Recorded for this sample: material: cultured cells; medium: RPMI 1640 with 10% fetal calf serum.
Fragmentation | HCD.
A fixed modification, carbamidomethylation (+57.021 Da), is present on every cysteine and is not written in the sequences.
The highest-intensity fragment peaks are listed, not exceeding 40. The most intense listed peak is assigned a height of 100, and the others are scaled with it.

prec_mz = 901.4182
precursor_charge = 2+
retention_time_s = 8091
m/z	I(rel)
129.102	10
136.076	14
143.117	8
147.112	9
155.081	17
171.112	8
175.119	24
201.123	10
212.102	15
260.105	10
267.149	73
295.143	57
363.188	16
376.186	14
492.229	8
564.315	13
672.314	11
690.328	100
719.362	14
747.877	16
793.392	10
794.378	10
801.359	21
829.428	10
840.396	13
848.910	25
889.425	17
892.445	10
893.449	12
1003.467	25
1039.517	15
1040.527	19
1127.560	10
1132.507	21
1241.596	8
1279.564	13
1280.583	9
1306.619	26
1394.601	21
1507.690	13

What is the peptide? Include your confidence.
1. FFLDFENAQPTESEK | 0.99

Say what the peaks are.
690.328 (y6), 267.149 (a2), 295.143 (b2), 1003.467 (y9), 801.359 (y7-NH3), 1132.507 (y10), 1394.601 (y12), 889.425 (y8), 363.188 (y3), 376.186 (internal-FLD), 1279.564 (y11), 1507.690 (y13), 672.314 (y6-H2O), 129.102 (y1-H2O), 147.112 (y1), 492.229 (y4)

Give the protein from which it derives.
CYFIP-related Rac1 interactor B (CYRIB, Q9NUQ9), residues 19 to 33.

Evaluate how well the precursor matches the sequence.
With a calculated m/z of 901.4176, the error comes to +0.7 ppm.